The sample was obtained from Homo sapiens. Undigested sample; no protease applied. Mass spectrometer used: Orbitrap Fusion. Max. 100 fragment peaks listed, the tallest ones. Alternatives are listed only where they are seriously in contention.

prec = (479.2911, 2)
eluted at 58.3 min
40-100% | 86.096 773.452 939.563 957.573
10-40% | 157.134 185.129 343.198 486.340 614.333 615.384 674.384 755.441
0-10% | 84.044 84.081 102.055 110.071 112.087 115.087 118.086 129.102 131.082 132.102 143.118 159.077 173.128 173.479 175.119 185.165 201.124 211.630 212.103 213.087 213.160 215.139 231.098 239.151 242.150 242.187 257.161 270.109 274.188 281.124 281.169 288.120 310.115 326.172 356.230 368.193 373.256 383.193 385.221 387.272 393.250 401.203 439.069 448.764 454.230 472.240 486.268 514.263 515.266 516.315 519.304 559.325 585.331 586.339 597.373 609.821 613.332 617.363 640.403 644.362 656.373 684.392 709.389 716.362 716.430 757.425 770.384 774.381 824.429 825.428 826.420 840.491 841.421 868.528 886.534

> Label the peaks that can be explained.
118.086 y1 +V | 274.188 y2 +R | 373.256 y3 +V | 486.340 y4 +I | 615.384 y5 +E | 716.430 y6 +T | 773.452 y7 +G | 886.534 y8 +L | 185.129 b2 +AL | 242.150 b3 +G | 343.198 b4 +T | 472.240 b5 +E | 684.392 b7 +IV | 840.491 b8 +R | 257.161 y2-NH3 | 356.230 y3-NH3 | 597.373 y5-H2O | 755.441 y7-H2O | 868.528 y8-H2O | 454.230 b5-H2O | 157.134 a2 | 957.573 precursor | 131.082 internal-GT-CO | 159.077 internal-GT | 185.165 internal-IV-CO | 213.087 internal-TE-H2O | 213.160 internal-IV | 231.098 internal-TE | 270.109 internal-GTE-H2O | 288.120 internal-GTE | 401.203 internal-LGTE | 84.044 imm(E-H2O) | 86.096 imm(L/I) | 102.055 imm(E) | 112.087 imm(R-NH3)

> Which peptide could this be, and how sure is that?
ALGTEIVRV
Chance of being right: 99%
Alternatives: nothing close
Probably co-isolated: RLDEVPNL, charge 2, m/z 478.26; its peaks: 132.102 y1 | 385.221 b3 | 514.263 b4 | 613.332 b5 | 824.429 b7